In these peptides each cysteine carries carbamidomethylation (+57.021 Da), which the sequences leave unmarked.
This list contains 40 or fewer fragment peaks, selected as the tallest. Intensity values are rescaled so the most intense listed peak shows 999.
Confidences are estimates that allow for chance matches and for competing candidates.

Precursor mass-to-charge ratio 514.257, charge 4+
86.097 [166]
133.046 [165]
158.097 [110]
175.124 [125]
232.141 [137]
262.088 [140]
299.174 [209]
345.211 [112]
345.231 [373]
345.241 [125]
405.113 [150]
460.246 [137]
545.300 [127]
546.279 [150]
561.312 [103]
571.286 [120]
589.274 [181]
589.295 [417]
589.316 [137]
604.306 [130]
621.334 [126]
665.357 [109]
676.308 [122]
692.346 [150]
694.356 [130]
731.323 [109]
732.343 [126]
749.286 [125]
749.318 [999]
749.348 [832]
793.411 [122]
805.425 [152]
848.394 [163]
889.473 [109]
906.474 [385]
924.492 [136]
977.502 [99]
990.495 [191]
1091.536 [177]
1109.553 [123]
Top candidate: NALVSHLDGTTPVCEDIGR (0.90)
Chemical formula: C85H140N26O31S; Matched intensity: 44%; Bonds covered: 8 of 18; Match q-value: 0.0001; Protein match: Cytochrome b-c1 complex subunit 1, mitochondrial (UQCRC1, P31930); Position in protein: 397-415; Organism: Homo sapiens
Assigned peaks:
232.141  y2
345.231  y3
460.246  y4
589.295  y5
749.318  y6
848.394  y7
299.174  b3
1109.553  b11
571.286  y5-H2O
731.323  y6-H2O
990.495  b10-H2O
1091.536  b11-H2O
546.279  b11-H2O++
86.097  imm(L/I)

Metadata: Source organism: Homo sapiens. Proteolytic enzyme: trypsin. Mass spectrometer: TripleTOF 5600.